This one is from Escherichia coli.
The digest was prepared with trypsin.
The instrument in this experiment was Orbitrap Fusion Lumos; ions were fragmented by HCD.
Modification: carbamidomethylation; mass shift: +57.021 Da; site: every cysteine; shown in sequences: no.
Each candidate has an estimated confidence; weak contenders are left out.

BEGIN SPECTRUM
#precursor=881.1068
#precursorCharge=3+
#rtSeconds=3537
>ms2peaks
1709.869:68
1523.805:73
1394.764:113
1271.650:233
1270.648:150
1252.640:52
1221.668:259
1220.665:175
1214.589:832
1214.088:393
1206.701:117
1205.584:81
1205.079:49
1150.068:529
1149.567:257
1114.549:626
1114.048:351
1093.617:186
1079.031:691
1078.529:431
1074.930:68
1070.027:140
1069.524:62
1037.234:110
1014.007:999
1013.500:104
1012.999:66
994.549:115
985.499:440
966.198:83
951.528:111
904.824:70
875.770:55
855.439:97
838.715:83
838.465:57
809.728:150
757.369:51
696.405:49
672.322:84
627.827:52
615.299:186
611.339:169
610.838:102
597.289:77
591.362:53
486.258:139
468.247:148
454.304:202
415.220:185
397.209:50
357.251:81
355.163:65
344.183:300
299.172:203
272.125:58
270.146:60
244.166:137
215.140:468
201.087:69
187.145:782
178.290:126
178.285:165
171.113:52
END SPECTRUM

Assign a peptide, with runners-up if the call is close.
1. TIEAAEGPYGEEGMIVQQFHPLPK: 99%

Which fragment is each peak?
187.145 -> a(2), 201.087 -> internal-EA, 215.140 -> b(2), 244.166 -> y(2), 272.125 -> internal-EAA, 344.183 -> b(3), 355.163 -> internal-AEGP, 357.251 -> y(3), 397.209 -> b(4)-H2O, 415.220 -> b(4), 454.304 -> y(4), 468.247 -> b(5)-H2O, 486.258 -> b(5), 591.362 -> y(5), 597.289 -> b(6)-H2O, 615.299 -> b(6), 672.322 -> b(7), 809.728 -> y(22)^3, 855.439 -> y(15)^2, 985.499 -> y(17)^2, 994.549 -> y(8), 1014.007 -> y(18)^2, 1069.524 -> y(19)-H2O^2, 1070.027 -> y(19)-H2O^2 13C, 1078.529 -> y(19)^2, 1079.031 -> y(19)^2 13C, 1093.617 -> y(9), 1114.048 -> y(20)^2, 1114.549 -> y(20)^2 13C, 1149.567 -> y(21)^2, 1150.068 -> y(21)^2 13C, 1205.079 -> y(22)-H2O^2, 1205.584 -> y(22)-NH3^2, 1206.701 -> y(10), 1214.088 -> y(22)^2, 1214.589 -> y(22)^2 13C, 1394.764 -> y(12), 1523.805 -> y(13), 1709.869 -> y(15)